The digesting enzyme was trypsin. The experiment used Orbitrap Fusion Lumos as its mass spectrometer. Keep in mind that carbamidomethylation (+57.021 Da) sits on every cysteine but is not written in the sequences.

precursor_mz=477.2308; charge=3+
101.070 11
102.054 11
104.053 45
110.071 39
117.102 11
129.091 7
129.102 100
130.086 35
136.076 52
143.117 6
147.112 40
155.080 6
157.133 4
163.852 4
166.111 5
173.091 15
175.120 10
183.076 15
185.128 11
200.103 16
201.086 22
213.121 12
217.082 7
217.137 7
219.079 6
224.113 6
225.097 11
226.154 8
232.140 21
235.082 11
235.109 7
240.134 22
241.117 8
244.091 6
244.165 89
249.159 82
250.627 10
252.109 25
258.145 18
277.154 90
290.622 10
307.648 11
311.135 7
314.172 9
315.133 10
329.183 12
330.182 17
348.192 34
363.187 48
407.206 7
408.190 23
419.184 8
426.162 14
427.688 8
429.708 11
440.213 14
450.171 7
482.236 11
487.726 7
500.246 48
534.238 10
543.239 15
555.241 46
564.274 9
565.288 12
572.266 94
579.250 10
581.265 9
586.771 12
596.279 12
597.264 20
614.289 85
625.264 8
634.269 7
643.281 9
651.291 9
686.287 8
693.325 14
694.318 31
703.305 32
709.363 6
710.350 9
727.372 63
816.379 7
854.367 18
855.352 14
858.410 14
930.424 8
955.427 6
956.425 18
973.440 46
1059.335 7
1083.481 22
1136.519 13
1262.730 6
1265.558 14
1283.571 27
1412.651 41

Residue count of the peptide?
12 amino acid residues.

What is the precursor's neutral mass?
Multiplying (m/z − 1.00728) by 3 gives a neutral mass of 1428.671 Da.

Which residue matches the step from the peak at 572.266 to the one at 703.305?
The match is methionine (M): gap 131.039, residue mass 131.040.

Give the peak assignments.
147.11 is y1, 363.19 is y3, 500.25 is y4, 250.63 is y4++, 614.29 is y5, 307.65 is y5++, 727.37 is y6, 858.41 is y7, 429.71 is y7++, 973.44 is y8, 586.77 is y10++, 651.29 is y11++, 258.15 is b2, 329.18 is b3, 572.27 is b5, 703.31 is b6, 1283.57 is b11, 129.10 is y1-H2O, 130.09 is y1-NH3, 173.09 is y3-H2O++, 482.24 is y4-H2O, 596.28 is y5-H2O, 597.26 is y5-NH3, 709.36 is y6-H2O, 710.35 is y6-NH3, 955.43 is y8-H2O, 1083.48 is y9-H2O, 240.13 is b2-H2O, 241.12 is b2-NH3, 440.21 is b4-NH3, 555.24 is b5-NH3, 686.29 is b6-NH3, 1136.52 is b10-H2O, 1265.56 is b11-H2O, 183.08 is internal-EA-H2O, 200.10 is internal-AQ, 201.09 is internal-EA, 217.08 is internal-SE, 224.11 is internal-NH-CO, 225.10 is internal-HS, 244.09 is internal-QD, 252.11 is internal-NH, 101.07 is imm Q, 102.05 is imm E, 104.05 is imm M, 110.07 is imm H

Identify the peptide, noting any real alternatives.
KEAQDMLNHSEK (prob. 0.99)

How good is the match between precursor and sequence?
The error is +2.7 ppm, given a calculated m/z of 477.2295.

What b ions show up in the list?
b2, b3, b5, b6 and b11.